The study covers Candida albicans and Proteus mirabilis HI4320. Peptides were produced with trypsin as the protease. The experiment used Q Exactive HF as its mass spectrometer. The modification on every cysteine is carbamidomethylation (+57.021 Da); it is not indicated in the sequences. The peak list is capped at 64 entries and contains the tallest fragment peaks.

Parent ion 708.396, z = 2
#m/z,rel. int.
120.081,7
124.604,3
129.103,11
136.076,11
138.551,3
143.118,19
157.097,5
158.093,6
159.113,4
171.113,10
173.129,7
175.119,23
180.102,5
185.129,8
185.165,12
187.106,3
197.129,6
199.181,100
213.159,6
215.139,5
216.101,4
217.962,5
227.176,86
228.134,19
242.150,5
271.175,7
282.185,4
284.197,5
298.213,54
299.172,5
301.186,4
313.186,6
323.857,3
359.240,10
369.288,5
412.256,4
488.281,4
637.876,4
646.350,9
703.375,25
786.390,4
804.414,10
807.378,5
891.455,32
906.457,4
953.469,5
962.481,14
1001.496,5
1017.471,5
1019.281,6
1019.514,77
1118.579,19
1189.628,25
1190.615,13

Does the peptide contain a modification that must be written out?
Negative.

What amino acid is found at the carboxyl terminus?
Arginine, written R.

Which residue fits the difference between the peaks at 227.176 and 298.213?
The match is alanine (A): gap 71.037, residue mass 71.037.

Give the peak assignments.
y1 +R (175.12) | y3 +AI (359.24) | y4 +E (488.28) | y6 +GT (646.35) | y7 +G (703.38) | y8 +T (804.41) | y9 +S (891.46) | y10 +A (962.48) | y11 +G (1019.51) | y12 +V (1118.58) | y13 +A (1189.63) | b2 +LI (227.18) | b3 +A (298.21) | y1-17 (158.09) | y2-17 (271.18) | y11-18 (1001.50) | a2 (199.18) | internal VG-28 (129.10) | internal AV-28 (143.12) | internal VG (157.10) | internal AV (171.11) | internal IA (185.13) | internal AVG (228.13) | internal IAV (284.20) | internal AVGA (299.17)

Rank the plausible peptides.
LIAVGASTGGTEAIR
ID confidence: 0.99